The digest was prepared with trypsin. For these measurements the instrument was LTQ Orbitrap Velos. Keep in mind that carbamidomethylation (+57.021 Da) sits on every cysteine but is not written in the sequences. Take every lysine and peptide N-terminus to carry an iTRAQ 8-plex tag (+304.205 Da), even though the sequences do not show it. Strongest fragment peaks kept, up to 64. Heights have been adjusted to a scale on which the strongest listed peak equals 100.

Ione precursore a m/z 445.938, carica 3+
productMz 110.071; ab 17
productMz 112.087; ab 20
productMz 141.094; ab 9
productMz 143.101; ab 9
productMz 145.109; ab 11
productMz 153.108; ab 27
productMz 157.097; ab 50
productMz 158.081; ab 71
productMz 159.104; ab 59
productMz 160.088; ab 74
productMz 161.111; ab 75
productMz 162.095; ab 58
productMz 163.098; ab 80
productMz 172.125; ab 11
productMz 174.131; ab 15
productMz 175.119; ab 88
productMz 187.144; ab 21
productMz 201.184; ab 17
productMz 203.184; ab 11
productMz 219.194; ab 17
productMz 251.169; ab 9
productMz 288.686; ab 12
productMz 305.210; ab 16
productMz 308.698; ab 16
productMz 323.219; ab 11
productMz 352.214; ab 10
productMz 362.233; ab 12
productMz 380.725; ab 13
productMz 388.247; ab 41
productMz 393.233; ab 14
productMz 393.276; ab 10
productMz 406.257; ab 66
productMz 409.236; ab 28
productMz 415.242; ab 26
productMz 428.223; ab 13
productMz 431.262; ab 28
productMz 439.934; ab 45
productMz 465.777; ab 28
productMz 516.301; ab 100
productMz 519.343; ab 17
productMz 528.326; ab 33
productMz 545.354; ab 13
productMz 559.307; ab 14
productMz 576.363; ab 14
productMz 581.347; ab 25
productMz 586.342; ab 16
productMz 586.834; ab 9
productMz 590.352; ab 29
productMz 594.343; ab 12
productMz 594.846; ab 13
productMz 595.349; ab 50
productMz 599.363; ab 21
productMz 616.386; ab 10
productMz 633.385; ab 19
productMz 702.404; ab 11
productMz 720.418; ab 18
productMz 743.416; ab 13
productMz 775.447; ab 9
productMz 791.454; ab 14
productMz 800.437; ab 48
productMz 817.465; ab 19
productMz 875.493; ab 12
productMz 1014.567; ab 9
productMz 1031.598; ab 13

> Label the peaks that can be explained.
[(175.119, "y1"), (545.354, "y4"), (616.386, "y5"), (308.698, "y5++"), (352.214, "y6++"), (380.725, "y7++"), (817.465, "y8"), (409.236, "y8++"), (465.777, "y9++"), (406.257, "b1"), (519.343, "b2"), (576.363, "b3"), (633.385, "b4"), (720.418, "b5"), (791.454, "b6"), (581.347, "b9++"), (415.242, "y3-NH3"), (528.326, "y4-NH3"), (599.363, "y5-NH3"), (743.416, "y7-NH3"), (800.437, "y8-NH3"), (702.404, "b5-H2O"), (439.934, "prec-H2O+++"), (112.087, "immonium R-NH3"), (305.210, "cleaved tag")]

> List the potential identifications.
- TLGGSALTRR 99%

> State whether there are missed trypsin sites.
Cleavage was missed after R9, for a total of 1.